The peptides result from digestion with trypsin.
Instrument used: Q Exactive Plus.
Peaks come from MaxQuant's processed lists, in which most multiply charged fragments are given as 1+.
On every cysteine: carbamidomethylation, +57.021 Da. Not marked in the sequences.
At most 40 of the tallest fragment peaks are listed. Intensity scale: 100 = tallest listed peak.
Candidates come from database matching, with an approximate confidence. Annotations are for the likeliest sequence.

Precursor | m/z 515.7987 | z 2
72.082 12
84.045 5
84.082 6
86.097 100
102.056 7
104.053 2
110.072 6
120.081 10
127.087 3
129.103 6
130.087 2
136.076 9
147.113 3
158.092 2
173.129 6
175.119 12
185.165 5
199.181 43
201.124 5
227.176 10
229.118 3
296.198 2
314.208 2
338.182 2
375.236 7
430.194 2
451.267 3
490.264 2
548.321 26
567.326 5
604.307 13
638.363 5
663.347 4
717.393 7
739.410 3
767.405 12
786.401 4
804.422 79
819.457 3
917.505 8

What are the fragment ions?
[(86.097, "immonium L/I"), (158.092, "y1-17"), (173.129, "int. IS-28"), (175.119, "y1"), (199.181, "a2"), (201.124, "int. IS"), (227.176, "b2"), (229.118, "int. DL"), (296.198, "b3-18"), (314.208, "b3"), (375.236, "y3"), (430.194, "int. SIND"), (490.264, "y4"), (604.307, "y5"), (717.393, "y6"), (804.422, "y7"), (917.505, "y8")]

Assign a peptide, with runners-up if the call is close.
IISINDLSR - firm, 99%

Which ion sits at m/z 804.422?
The ion y7 accounts for m/z 804.422: the last 7 residues (SINDLSR), charge 1+.

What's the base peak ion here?
The annotation at m/z 86.097 is immonium L/I, which stands for the immonium ion of leucine or isoleucine.

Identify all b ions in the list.
b2 and b3.

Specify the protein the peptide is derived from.
Aspartate carbamoyltransferase (pyrB, A0ABD0C1G1), residues 9 to 17; number of other genes with the same peptide: 1.